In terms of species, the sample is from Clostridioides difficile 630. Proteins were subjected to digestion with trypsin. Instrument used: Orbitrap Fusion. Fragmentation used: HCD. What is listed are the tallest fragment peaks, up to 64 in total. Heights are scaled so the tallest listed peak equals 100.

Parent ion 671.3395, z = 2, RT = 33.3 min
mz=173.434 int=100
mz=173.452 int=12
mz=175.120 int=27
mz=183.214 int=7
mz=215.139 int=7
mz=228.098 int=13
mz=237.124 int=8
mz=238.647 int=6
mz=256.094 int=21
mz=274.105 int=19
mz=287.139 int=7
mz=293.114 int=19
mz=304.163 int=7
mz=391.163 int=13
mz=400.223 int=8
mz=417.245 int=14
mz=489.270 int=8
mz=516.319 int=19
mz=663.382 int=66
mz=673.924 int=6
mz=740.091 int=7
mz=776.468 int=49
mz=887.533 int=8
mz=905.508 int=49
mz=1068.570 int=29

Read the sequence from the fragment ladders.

The precursor sits at m/z 671.3395 with charge 2+, so the neutral mass is 1340.664 Da.

y series from the C-terminal end, starting value H2O + H+ (19.018):
y1 175.120: +156.102 = R
y2 304.163: +129.043 = E
y3 417.245: +113.082 = L/I
y4 516.319: +99.074 = V
y5 663.382: +147.063 = F
y6 776.468: +113.086 = L/I
y7 905.508: +129.040 = E
y8 1068.570: +163.062 = Y
Gap between the last y ion and the whole peptide (MH+): 273.10 = a gap consistent with S + W

Result: {273.10}YELFVLER, incomplete where a mass is shown. Mass does not tell L from I, so L stands for either.

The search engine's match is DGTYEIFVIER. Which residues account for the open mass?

Gap 273.10 -> DGT (273.096)
Peptide mass: 1340.661 Da (calculated).

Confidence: 99%
Fragment assignments: y1 175.120, y2 304.163, y3 417.245, y4 516.319, y5 663.382, y6 776.468, y7 905.508, y8 1068.570, b3 274.105, y2-NH3 287.139, y3-NH3 400.223, b3-H2O 256.094, internal YE 293.114, internal EIFV 489.270